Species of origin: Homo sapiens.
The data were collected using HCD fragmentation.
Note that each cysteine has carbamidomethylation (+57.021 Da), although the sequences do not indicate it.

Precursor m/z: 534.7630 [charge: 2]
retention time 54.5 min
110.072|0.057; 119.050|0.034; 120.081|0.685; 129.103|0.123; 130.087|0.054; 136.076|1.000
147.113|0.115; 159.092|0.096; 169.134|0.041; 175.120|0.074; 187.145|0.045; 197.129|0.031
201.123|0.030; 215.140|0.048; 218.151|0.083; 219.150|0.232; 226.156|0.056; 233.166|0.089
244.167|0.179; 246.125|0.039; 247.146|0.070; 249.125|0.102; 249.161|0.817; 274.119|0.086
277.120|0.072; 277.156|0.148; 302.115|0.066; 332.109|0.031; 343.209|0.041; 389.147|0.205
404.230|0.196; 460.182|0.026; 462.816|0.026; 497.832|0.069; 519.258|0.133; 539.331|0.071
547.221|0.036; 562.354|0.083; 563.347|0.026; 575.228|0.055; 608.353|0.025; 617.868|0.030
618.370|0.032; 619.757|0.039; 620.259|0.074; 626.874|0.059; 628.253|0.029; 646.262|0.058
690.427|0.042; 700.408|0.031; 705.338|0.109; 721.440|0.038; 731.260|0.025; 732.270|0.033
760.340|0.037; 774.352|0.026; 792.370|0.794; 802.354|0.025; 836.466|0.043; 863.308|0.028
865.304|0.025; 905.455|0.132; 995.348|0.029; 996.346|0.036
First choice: YLSWDWAK
Confidence: 99%
Other contenders: n/a
Molecular formula: C53H69N11O13; Monoisotopic mass: 1067.5076 Da; Intensity explained: 59%; Bond coverage: 7 of 7; Protein match: Arylsulfatase I (ARSI, Q5FYB1); Taxon: Homo sapiens; Precursor neutral mass: 1067.511 Da; Residues whose order the peaks leave open: none
Peak identities:
147.113: y1
218.151: y2
404.230: y3
519.258: y4
705.338: y5
792.370: y6
905.455: y7
277.156: b2
129.103: y1-H2O
130.087: y1-NH3
201.123: y2-NH3
249.161: a2
246.125: int. SW-CO
274.119: int. SW
302.115: int. WD
389.147: int. SWD
575.228: int. SWDW
136.076: imm Y
159.092: imm W